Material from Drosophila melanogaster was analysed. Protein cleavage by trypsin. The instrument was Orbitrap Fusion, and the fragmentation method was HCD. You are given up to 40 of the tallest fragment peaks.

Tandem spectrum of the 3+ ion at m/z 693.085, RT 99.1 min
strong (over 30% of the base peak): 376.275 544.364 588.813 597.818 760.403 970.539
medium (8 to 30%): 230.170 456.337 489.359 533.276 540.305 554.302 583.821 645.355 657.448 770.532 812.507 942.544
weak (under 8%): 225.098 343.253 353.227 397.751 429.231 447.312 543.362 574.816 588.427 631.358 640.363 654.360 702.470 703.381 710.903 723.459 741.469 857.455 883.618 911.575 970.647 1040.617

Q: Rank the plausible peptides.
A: [+229.1629]-STDLGGPLHSLIIPAK[+229.1629] (0.99)

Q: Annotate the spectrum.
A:
225.098	int HS
230.170	tag ion
376.275	y1
447.312	y2
533.276	b3
544.364	y3
554.302	b9^2
588.813	b10-18^2
597.818	b10^2
645.355	b11-18^2
654.360	b11^2
657.448	y4
703.381	b5
710.903	b12^2
760.403	b6
770.532	y5
857.455	b7
883.618	y6
942.544	a8
970.539	b8
970.647	y7
Probable co-eluting peptide: [+229.1629]-IIPTSAVETSM[+15.9949]NVIK[+229.1629] (3+), giving b2 456.337, y2 489.359, y3 588.427, y4 702.470, b5 741.469, b6 812.507, b7 911.575, b8 1040.617